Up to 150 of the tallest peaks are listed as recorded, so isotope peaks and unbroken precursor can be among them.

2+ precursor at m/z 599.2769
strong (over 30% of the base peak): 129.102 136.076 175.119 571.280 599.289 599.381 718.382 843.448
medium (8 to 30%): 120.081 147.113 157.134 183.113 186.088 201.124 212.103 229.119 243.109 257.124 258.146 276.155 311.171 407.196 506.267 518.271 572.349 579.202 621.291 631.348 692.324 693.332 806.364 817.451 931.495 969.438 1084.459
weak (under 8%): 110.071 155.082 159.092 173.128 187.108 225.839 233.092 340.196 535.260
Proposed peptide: LDYNADVMEK
How sure: confident
PTMs: none; Formula: C51H80N12O19S; Taxon: Solanum lycopersicum; Measured neutral mass: 1196.539 Da; Order not fixed by the main ion series: none
Assignments: 147.113 = y1, 276.155 = y2, 407.196 = y3, 506.267 = y4, 621.291 = y5, 692.324 = y6, 806.364 = y7, 969.438 = y8, 1084.459 = y9, 229.119 = b2, 129.102 = y1-H2O, 258.146 = y2-H2O, 201.124 = a2, 136.076 = Imm-Y, 693.332 = y6 13C
Probable second peptide in the scan: IGPNVSISANAR (2+), giving 175.119 = y1, 518.271 = y5, 631.348 = y6, 718.382 = y7, 817.451 = y8, 931.495 = y9

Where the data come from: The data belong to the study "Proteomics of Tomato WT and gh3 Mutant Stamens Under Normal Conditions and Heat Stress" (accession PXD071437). The sample material stems from Solanum lycopersicum. Recorded for this sample: strain: Micro-Tom; material: stamens from 10 mm floral buds. Proteolytic enzyme: trypsin. What were the spectra measured on? Q Exactive.